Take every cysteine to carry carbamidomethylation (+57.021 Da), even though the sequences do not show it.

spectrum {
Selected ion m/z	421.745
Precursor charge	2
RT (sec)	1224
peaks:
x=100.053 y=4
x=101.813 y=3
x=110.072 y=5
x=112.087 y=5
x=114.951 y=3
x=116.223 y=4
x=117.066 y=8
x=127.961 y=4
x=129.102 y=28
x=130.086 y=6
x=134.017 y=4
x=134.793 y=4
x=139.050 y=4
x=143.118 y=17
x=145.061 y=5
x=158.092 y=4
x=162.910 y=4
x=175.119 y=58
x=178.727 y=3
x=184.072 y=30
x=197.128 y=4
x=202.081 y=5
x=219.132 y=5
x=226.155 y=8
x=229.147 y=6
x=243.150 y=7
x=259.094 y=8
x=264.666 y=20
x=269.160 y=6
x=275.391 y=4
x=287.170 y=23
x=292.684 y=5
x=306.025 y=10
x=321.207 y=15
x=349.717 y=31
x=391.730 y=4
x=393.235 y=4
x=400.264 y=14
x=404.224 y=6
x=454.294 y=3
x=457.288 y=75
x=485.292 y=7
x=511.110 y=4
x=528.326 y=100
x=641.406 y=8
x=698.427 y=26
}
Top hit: GSGLAGPKR
Confidence in the match: 99%
Modifications: none; Neutral mass: 841.475 Da; Residues the ladder does not order: P7-K8
Assignments: 175.119 = y1; 400.264 = y3; 457.288 = y4; 229.147 = y4++; 528.326 = y5; 264.666 = y5++; 641.406 = y6; 321.207 = y6++; 698.427 = y7; 349.717 = y7++; 393.235 = y8++; 145.061 = b2; 202.081 = b3; 158.092 = y1-NH3; 184.072 = b3-H2O; 117.066 = a2; 226.155 = internal PK; 112.087 = Imm-R-NH3

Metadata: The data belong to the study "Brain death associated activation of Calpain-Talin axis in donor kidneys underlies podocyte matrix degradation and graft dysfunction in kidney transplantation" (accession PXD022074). The sample is from Homo sapiens. Sample details: run type: fraction series; material: kidney cortex biopsy, pooled; fraction: gel slice 10. The digestion used trypsin. The spectra were recorded on Q Exactive HF.